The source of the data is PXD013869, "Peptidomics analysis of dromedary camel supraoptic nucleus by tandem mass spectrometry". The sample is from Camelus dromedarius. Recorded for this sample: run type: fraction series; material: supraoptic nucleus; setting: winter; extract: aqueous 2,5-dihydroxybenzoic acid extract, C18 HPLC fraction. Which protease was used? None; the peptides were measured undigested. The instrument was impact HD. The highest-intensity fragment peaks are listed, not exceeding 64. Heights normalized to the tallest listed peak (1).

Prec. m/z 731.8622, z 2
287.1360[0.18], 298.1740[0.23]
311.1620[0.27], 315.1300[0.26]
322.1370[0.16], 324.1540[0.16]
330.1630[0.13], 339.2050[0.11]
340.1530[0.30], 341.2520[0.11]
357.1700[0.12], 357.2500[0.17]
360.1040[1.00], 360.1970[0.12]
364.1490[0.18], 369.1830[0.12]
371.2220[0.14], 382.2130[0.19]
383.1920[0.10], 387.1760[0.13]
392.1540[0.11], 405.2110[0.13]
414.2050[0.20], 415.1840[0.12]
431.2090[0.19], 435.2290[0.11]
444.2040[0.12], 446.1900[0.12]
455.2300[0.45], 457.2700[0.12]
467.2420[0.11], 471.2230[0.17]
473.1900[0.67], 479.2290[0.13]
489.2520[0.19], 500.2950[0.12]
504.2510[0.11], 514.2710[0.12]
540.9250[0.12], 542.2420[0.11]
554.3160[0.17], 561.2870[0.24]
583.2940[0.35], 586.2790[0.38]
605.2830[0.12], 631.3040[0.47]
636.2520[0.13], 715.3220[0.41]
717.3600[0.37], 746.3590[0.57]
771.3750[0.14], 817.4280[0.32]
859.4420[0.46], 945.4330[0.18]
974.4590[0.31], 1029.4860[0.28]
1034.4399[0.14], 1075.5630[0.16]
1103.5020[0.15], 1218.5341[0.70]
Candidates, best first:
1) SPNRQYLDEDLL (firm, 99%)
Formula: C63H99N17O23; Theoretical neutral mass: 1461.7100 Da; Error: -0.1 ppm; Cleavages seen: 7 of 11; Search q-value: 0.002; Source protein: Secretogranin-2 (Cadr_000007419, A0A5N4E709); Position in protein: 581-592; Neutral mass: 1461.710 Da; Residues the ladder does not order: S1-R4
Peak assignments: 360.1040 int(DED), 405.2110 int(QYL), 455.2300 b4+, 479.2290 b8-NH3++, 489.2520 y4+, 583.2940 b5+, 586.2790 y5-H2O+, 631.3040 y10-NH3++, 717.3600 y6+, 746.3590 b6+, 859.4420 b7+, 974.4590 b8+, 1103.5020 b9+, 1218.5341 b10+